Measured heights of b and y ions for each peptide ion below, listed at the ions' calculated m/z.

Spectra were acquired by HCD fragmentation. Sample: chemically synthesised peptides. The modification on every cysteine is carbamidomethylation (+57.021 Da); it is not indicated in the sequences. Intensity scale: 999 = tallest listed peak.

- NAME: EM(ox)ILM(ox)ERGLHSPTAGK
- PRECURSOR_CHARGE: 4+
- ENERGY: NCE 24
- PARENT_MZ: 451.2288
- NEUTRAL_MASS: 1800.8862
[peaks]
147.113 [26] y1
204.134 [11] y2
237.140 [92] y5++
275.171 [12] y3
277.085 [33] b2
280.656 [52] y6++
341.861 [4] y10+++
349.185 [16] y7++
376.219 [23] y4
384.876 [44] y11+++
390.169 [7] b3
414.870 [12] b10+++
433.887 [297] y12+++
443.881 [22] b11+++
471.582 [836] y13+++
473.272 [157] y5
509.277 [999] y14+++
512.288 [17] y10++
558.289 [37] y15+++
560.304 [61] y6
576.810 [14] y11++
621.802 [23] b10++
650.327 [43] y12++
665.318 [14] b11++
697.363 [5] y7
706.869 [31] y13++
1105.538 [6] b9

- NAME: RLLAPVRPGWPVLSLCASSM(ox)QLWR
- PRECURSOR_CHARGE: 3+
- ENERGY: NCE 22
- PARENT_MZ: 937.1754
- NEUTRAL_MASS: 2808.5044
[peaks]
175.119 [380] y1
361.198 [689] y2
474.282 [152] y3
573.848 [84] b10++
577.758 [230] y9++
602.341 [106] y4
634.300 [107] y10++
671.909 [260] b12++
677.816 [125] y11++
728.451 [384] b13++
734.358 [164] y12++
749.376 [252] y5
771.967 [173] b14++
828.509 [112] b15++
832.418 [383] y14++
836.408 [390] y6
923.440 [736] y7
925.458 [256] y15++
944.043 [136] b17++
994.477 [320] y8
1104.593 [213] b20++
1146.689 [390] b10
1154.508 [663] y9
1168.622 [197] b21++
1178.606 [999] y20++
1214.125 [336] y21++
1225.164 [383] b22++
1267.592 [266] y10
1354.624 [287] y11

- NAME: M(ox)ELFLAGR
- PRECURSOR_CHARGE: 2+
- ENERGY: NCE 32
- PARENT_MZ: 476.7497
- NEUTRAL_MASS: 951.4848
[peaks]
175.119 [105] y1
232.140 [109] y2
277.085 [394] b2
282.169 [7] y5++
303.178 [373] y3
338.711 [3] y6++
390.169 [310] b3
416.262 [502] y4
537.238 [21] b4
563.330 [999] y5
676.414 [629] y6
805.457 [144] y7

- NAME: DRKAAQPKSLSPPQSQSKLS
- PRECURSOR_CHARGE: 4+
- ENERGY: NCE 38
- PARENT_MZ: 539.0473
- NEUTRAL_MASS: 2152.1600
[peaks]
106.050 [249] y1
219.134 [58] y2
272.135 [32] b2
299.175 [24] b8+++
335.685 [64] b6++
347.229 [107] y3
384.212 [56] b7++
394.891 [32] b11+++
400.230 [58] b3
427.242 [757] b12+++
434.261 [243] y4
437.735 [30] y8++
448.259 [80] b8++
459.593 [67] b13+++
471.267 [56] b4
486.261 [103] y9++
491.775 [158] b9++
495.275 [44] y14+++
531.290 [59] b15+++
542.305 [90] b5
548.317 [83] b10++
562.320 [73] y5
591.833 [999] b11++
640.359 [126] b12++
649.352 [333] y6
670.363 [448] b6
767.416 [40] b7
777.410 [54] y7
874.463 [147] y8
895.511 [38] b8
982.543 [35] b9
1182.659 [26] b11

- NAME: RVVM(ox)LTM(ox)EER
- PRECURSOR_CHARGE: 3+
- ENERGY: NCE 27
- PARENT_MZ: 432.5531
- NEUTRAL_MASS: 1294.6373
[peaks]
175.119 [167] y1
251.644 [711] b4++
256.177 [91] b2
290.623 [63] y4++
304.162 [272] y2
341.147 [145] y5++
355.245 [941] b3
358.710 [392] b6++
433.204 [827] y3
502.281 [982] b4
580.240 [999] y4
615.365 [431] b5
681.287 [606] y5
716.412 [116] b6
794.371 [166] y6

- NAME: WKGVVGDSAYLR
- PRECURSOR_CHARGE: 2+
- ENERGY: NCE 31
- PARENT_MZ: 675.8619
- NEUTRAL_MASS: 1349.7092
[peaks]
175.119 [75] y1
288.203 [14] y2
314.184 [11] b6++
315.182 [136] b2
372.203 [58] b3
451.266 [9] y3
471.271 [69] b4
522.303 [11] y4
570.340 [40] b5
582.822 [303] y11++
609.336 [182] y5
627.361 [7] b6
724.362 [44] y6
742.388 [13] b7
781.384 [330] y7
880.452 [421] y8
979.521 [92] y9
1036.542 [999] y10
1164.637 [31] y11
1176.605 [21] b11

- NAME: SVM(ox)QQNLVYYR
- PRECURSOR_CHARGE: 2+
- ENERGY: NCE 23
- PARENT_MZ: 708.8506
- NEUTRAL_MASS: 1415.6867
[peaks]
175.119 [93] y1
187.108 [72] b2
334.143 [174] b3
338.182 [218] y2
462.202 [64] b4
501.246 [590] y3
542.283 [12] y8++
590.260 [91] b5
600.314 [251] y4
615.800 [999] y9++
665.335 [35] y10++
704.303 [47] b6
713.398 [100] y5
817.387 [100] b7
827.441 [290] y6
916.456 [128] b8
955.500 [253] y7
1079.519 [51] b9
1083.558 [374] y8
1230.594 [108] y9
1242.582 [33] b10

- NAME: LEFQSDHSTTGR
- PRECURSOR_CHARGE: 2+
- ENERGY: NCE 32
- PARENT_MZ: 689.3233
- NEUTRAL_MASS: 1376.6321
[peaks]
175.119 [52] y1
232.140 [59] y2
243.134 [503] b2
329.667 [37] y6++
333.188 [58] y3
390.202 [79] b3
430.696 [100] y8++
434.236 [91] y4
494.726 [93] y9++
518.261 [38] b4
521.268 [230] y5
568.260 [999] y10++
632.781 [244] y11++
658.327 [384] y6
720.320 [25] b6
773.354 [162] y7
857.379 [56] b7
860.386 [649] y8
944.411 [32] b8
988.444 [245] y9
1135.513 [362] y10
1264.555 [24] y11

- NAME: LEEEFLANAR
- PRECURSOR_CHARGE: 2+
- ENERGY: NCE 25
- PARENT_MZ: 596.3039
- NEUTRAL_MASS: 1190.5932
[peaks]
175.119 [34] y1
243.134 [908] b2
246.156 [79] y2
272.664 [5] y5++
346.198 [37] y6++
360.199 [231] y3
372.177 [233] b3
410.719 [8] y7++
431.236 [650] y4
475.241 [67] y8++
501.219 [211] b4
539.762 [45] y9++
544.320 [530] y5
648.288 [115] b5
691.389 [581] y6
761.372 [65] b6
820.431 [394] y7
832.409 [28] b7
946.452 [6] b8
949.474 [999] y8
1017.489 [7] b9
1078.516 [114] y9